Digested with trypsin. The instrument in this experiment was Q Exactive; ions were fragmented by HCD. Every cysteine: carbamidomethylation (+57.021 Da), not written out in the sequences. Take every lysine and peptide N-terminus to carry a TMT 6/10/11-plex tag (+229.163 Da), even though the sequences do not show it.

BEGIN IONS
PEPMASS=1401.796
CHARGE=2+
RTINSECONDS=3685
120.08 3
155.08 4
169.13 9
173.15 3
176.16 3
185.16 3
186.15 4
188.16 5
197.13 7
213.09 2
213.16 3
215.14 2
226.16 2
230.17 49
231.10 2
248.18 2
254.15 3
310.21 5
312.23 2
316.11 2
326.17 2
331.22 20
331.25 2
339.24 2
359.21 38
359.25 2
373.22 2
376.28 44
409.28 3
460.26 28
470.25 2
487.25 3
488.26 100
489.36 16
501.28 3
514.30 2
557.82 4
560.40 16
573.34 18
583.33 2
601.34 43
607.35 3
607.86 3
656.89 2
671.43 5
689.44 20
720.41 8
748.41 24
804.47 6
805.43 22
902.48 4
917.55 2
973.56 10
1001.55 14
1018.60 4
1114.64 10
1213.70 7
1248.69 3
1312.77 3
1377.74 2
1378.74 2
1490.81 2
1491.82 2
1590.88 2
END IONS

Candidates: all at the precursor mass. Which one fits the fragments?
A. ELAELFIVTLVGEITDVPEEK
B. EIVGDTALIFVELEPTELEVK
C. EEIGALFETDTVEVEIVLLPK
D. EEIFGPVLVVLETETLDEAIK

D

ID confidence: confident
Identified fragments: 488.26 = b(2), 230.17 = tag ion, 376.28 = y(1), 601.34 = b(3), 359.21 = b(1), 460.26 = a(2), 748.41 = b(4), 805.43 = b(5), 689.44 = y(4), 331.22 = a(1), 573.34 = a(3), 560.40 = y(3), 489.36 = y(2), 1001.55 = b(7), 1114.64 = b(8), 973.56 = a(7), 169.13 = internal-PV-CO, 720.41 = a(4), 1213.70 = b(9), 197.13 = internal-PV, 804.47 = y(5), 310.21 = internal-PVL, 671.43 = y(4)-H2O, 902.48 = b(6), 1018.60 = y(7), 155.08 = internal-GP, 1312.77 = b(10), 185.16 = internal-VL-CO, 120.08 = Imm-F, 213.16 = internal-VL, 1248.69 = y(9), 254.15 = internal-GPV, 409.28 = internal-PVLV, 1491.82 = y(11) 13C, 917.55 = y(6), 213.09 = internal-ET-H2O, 1378.74 = y(10) 13C, 1377.74 = y(10), 316.11 = internal-DEA, 359.25 = y(1)-NH3, 312.23 = internal-VLV, 1490.81 = y(11), 215.14 = internal-TL, 231.10 = internal-ET, 583.33 = b(3)-H2O, 470.25 = b(2)-H2O